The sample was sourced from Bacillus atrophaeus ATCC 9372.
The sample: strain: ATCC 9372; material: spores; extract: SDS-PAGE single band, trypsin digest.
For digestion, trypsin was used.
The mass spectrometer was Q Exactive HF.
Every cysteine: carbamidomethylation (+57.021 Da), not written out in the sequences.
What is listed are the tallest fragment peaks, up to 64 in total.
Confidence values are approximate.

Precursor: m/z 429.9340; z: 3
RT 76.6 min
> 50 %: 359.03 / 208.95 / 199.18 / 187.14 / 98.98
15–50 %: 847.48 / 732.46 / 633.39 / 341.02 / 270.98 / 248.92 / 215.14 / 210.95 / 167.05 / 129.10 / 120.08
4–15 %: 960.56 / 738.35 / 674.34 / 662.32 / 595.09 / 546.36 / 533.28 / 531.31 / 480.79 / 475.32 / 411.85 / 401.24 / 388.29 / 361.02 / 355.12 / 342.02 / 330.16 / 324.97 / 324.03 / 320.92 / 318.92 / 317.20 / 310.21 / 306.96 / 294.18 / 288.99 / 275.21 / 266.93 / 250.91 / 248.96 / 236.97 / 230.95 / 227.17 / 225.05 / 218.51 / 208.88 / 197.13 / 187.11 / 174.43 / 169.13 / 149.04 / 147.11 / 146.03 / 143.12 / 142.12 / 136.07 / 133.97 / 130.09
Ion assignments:
- 129.10: y_1-H2O
- 130.09: y_1-NH3
- 147.11: y_1
- 199.18: a_2
- 227.17: b_2
- 275.21: y_2
- 310.21: b_3-H2O
- 317.20: y_6²⁺
- 330.16: int TLD
- 388.29: y_3
- 475.32: y_4
- 480.79: y_9²⁺
- 531.31: y_10²⁺
- 546.36: y_5
- 633.39: y_6
- 732.46: y_7
- 847.48: y_8
- 960.56: y_9
Candidates:
#1 LLTLDVSASIKK (0.99)
Modifications: none
Molecular formula: C58H106N14O18
Precursor mass error: -0.6 ppm
Bonds covered: 10 of 11
Measured neutral mass: 1286.780 Da